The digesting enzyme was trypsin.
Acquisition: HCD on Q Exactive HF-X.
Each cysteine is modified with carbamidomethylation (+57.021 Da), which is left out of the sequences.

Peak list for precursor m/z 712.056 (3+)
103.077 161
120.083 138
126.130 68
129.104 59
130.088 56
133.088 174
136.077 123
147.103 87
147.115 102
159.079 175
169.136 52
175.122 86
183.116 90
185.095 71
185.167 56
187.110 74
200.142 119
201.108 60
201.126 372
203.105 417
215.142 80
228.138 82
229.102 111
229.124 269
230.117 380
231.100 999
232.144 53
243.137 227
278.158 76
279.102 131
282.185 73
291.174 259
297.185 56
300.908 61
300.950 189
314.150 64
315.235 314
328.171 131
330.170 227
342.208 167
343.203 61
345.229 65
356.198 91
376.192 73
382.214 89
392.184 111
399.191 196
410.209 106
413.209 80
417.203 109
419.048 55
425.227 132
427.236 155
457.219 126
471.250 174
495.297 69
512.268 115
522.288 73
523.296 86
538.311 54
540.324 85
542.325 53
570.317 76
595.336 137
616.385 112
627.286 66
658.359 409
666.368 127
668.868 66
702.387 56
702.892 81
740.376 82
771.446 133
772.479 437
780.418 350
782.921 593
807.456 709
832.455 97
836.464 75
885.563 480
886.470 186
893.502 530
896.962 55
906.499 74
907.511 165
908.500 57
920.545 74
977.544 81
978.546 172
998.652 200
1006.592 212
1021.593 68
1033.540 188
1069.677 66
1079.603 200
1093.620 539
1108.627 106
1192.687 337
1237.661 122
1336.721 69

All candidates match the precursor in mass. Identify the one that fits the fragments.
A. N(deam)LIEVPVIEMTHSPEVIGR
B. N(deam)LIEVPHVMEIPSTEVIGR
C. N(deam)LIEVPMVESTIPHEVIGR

The answer is C, N(deam)LIEVPMVESTIPHEVIGR. The b and y ions that match come to 9 for A, 9 for B and 16 for C.

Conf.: good, 95%
Ions assigned: {"y1": 175.122, "a2": 201.126, "b2": 229.124, "y2": 232.144, "b3": 342.208, "y3": 345.229, "b4": 471.250, "a5": 542.325, "b5": 570.317, "y12^2": 668.868, "b7-H2O": 780.418, "y14^2": 782.921, "y7": 807.456, "y15^2": 832.455, "b16-H2O^2": 886.470, "y16^2": 896.962, "y8": 920.545, "y9": 1021.593, "y10": 1108.627, "y11": 1237.661, "y12": 1336.721}